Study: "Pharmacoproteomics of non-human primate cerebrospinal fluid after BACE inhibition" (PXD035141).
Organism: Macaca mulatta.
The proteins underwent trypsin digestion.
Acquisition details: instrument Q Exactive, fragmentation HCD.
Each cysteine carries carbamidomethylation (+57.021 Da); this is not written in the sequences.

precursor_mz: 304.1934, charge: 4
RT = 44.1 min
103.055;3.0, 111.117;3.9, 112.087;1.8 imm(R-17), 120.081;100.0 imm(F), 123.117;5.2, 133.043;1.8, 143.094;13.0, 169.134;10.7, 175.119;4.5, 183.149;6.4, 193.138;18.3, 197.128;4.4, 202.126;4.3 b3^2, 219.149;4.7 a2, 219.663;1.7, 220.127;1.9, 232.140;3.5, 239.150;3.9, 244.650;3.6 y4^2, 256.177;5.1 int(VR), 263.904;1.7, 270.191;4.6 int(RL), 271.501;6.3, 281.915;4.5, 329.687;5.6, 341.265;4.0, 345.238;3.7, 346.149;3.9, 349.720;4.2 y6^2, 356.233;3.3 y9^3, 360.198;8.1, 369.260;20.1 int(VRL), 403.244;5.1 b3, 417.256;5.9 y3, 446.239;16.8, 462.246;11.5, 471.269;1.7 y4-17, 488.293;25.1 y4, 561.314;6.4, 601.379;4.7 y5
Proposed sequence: FVRLPIANRK (firm, 99%)
Modifications: none | Chemical formula: C56H96N18O12 | Monoisotopic mass: 1212.7455 Da | Error: -0.8 ppm | Backbone bonds with an ion: 6 of 9 | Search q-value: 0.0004 | Stretches of unproven order: V2-R3, N8-K10